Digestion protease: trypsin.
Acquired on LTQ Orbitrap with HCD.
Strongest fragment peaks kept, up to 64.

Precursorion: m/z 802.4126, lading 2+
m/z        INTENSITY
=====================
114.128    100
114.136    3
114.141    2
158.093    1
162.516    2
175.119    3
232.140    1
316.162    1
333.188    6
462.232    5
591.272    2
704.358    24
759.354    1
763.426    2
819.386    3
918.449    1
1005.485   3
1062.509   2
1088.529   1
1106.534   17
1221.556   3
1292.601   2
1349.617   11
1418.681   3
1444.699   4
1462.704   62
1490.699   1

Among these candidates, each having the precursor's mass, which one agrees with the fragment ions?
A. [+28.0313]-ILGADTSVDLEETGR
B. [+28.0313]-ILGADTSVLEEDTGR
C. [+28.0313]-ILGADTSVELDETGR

Option A, [+28.0313]-ILGADTSVDLEETGR.

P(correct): 90%
Explained peaks: [(114.128, "a1"), (158.093, "y1-17"), (175.119, "y1"), (232.140, "y2"), (316.162, "y3-17"), (333.188, "y3"), (462.232, "y4"), (591.272, "y5"), (704.358, "y6"), (819.386, "y7"), (918.449, "y8"), (1005.485, "y9"), (1088.529, "y10-18"), (1106.534, "y10"), (1221.556, "y11"), (1292.601, "y12"), (1349.617, "y13"), (1444.699, "y14-18"), (1462.704, "y14")]